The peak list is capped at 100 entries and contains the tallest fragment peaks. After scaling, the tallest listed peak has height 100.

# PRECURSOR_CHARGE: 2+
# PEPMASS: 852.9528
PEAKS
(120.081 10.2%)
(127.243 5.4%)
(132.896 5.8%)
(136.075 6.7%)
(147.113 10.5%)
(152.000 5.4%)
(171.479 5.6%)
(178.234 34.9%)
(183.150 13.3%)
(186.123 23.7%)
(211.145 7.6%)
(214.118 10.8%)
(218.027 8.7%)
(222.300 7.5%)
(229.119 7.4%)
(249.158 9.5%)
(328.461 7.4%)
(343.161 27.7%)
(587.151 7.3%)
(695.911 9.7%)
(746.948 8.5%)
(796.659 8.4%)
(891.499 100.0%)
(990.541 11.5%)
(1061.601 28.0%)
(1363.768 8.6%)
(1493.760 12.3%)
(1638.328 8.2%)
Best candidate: NVEMAVAVPLAQFTSK 0.90
Modifications: none
Precursor mass error: -0.3 ppm
Intensity explained: 58%
Bonds covered: 5 of 15
Source protein: G-protein coupled receptor 143-like (LOC113506155, A0A7E5WWY9)
Protein positions: 219-234
Peak assignments:
147.113,y1
891.499,y8
1061.601,y10
214.118,b2
343.161,b3
186.123,a2
183.150,int(PL-28)
211.145,int(PL)
229.119,int(VE)
120.081,imm F

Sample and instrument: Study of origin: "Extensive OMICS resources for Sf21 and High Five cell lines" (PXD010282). Species listed for the study: Spodoptera frugiperda and Trichoplusia ni. The sample: strain: High Five; material: cells; extract: tryptic peptides, high pH reversed-phase prefractionated; method: MaxQuant Andromeda peak list, HCD FTMS. Digestion: trypsin. Fragment peaks have been charge-reduced to 1+ wherever their charge could be determined.